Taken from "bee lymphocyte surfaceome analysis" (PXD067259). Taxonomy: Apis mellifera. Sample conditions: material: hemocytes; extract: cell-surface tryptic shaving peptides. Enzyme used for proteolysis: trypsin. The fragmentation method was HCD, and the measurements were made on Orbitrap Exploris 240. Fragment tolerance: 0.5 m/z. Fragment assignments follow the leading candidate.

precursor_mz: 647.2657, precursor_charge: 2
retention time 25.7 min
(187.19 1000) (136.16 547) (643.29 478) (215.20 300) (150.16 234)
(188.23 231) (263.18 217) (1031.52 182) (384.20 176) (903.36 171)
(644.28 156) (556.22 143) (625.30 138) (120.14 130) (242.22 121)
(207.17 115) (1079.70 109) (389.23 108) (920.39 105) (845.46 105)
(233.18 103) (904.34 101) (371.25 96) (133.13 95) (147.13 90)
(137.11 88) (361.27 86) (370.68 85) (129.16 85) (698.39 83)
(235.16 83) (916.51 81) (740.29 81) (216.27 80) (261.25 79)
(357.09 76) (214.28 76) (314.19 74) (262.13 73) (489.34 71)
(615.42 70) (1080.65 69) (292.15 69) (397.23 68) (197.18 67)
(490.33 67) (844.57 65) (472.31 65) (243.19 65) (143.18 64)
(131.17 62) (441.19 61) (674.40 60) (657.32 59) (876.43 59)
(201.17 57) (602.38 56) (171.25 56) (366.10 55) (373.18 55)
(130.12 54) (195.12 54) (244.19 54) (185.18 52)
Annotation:
* 150.16 = y1
* 263.18 = y2
* 384.20 = b3
* 441.19 = b4
* 556.22 = b5
* 643.29 = b6
* 740.29 = b7
* 370.68 = b7++
* 903.36 = b8
* 1031.52 = b9
* 133.13 = y1-NH3
* 373.18 = y3-H2O
* 366.10 = b3-H2O
* 625.30 = b6-H2O
* 136.16 = imm Y
* 644.28 = b6 13C
* 904.34 = b8 13C
Call: DMHGDSPYQIM
ID confidence: 99%
Also possible: n/a
Modified residues: none; Molecular formula: C54H80N14O19S2; Matched intensity: 38%; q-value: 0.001; From protein: Calreticulin (409165, A0A7M7GLV6); Location: 120-130; Species: Apis mellifera; Precursor neutral mass: 1292.517 Da